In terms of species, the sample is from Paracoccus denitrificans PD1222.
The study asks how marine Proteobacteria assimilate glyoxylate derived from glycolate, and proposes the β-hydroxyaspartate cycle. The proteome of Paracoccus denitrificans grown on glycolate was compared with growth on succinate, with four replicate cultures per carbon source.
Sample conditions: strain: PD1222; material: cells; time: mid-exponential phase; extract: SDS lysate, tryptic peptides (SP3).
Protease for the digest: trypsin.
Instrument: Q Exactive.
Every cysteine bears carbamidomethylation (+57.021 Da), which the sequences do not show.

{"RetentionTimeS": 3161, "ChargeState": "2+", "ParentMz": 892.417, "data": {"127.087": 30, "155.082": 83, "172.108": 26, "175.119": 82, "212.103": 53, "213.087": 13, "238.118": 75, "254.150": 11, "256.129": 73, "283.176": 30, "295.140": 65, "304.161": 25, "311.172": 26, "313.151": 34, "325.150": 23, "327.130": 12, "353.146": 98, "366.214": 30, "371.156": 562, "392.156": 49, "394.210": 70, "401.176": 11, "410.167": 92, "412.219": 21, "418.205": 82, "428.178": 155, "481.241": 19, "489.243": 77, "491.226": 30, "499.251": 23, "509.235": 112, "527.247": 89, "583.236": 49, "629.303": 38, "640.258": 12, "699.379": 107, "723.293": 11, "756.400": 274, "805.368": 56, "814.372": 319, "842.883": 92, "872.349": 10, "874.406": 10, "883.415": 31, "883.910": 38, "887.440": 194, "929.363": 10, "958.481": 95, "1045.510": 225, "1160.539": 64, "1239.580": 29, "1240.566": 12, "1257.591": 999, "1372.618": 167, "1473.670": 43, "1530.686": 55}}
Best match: VGPGTDPDSAMGPLANER
Estimated confidence: almost certain
Mods: none | Formula: C73H118N22O28S | Monoisotopic mass: 1782.8207 Da | Intensity explained: 87% | Bonds covered: 16 of 17 | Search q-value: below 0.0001 | Organism: Paracoccus denitrificans | Measured neutral mass: 1782.819 Da | Order taken from the database: P13-L14
Fragment annotation:
1257.591  y12
371.156  int. PGTD
814.372  y16 2+
756.400  y7
1045.510  y10
887.440  y8
1372.618  y13
509.235  b6-H2O
699.379  y6
958.481  y9
842.883  y17 2+
527.247  b6
155.082  int. GP
418.205  y3
175.119  y1
489.243  y4
238.118  int. PGT-H2O
256.129  int. PGT
394.210  b5-H2O
1160.539  y11
805.368  y16-H2O 2+
1530.686  y15
212.103  int. GPG
583.236  int. PGTDPD
1473.670  y14
883.910  precursor-NH3 2+
629.303  y12 2+
313.151  int. GPGT
883.415  precursor-H2O 2+
283.176  a4
127.087  int. GP-CO
1239.580  y12-H2O
311.172  b4
304.161  y2
499.251  a6
412.219  b5
213.087  int. DP
1240.566  y12-NH3
254.150  b3
401.176  y3-NH3